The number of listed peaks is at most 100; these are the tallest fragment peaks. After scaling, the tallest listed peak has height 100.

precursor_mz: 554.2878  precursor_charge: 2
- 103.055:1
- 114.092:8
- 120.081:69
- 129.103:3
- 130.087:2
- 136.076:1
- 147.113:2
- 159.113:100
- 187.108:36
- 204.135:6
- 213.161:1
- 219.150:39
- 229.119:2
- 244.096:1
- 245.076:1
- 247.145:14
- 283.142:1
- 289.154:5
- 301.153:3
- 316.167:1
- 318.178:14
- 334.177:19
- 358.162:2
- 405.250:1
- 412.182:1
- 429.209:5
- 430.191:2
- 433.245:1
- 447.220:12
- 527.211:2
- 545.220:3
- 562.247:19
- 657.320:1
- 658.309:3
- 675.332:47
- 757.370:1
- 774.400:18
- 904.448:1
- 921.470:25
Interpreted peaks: 147.11: y1+, 204.14: y2+, 318.18: y3+, 447.22: y4+, 562.25: y5+, 675.33: y6+, 774.40: y7+, 921.47: y8+, 187.11: b2+, 334.18: b3+, 433.25: b4+, 904.45: b8+, 129.10: y1-H2O+, 130.09: y1-NH3+, 301.15: y3-NH3+, 429.21: y4-H2O+, 430.19: y4-NH3+, 545.22: y5-NH3+, 657.32: y6-H2O+, 658.31: y6-NH3+, 757.37: y7-NH3+, 316.17: b3-H2O+, 159.11: a2+, 405.25: a4+, 213.16: int(VL), 219.15: int(VF-CO), 229.12: int(LD), 245.08: int(DE), 247.15: int(VF), 358.16: int(LDE), 120.08: imm(F)
Leading candidate: SVFVLDENGK
Assignment confidence: high
PTMs: none | Elemental formula: C49H78N12O17 | Share of listed intensity explained: 96% | Backbone bonds with an ion: 8 of 9 | Protein: Thiol peroxidase (tpx, P80864) | Protein positions: 130-139 | Taxon: Bacillus subtilis | Observed mass: 1106.561 Da

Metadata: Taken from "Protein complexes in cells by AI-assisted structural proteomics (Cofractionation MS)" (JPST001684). Species sampled: Bacillus subtilis subsp. subtilis str. 168. Experimental condition: strain: 168. The digest was prepared with trypsin. These spectra were measured on Q Exactive.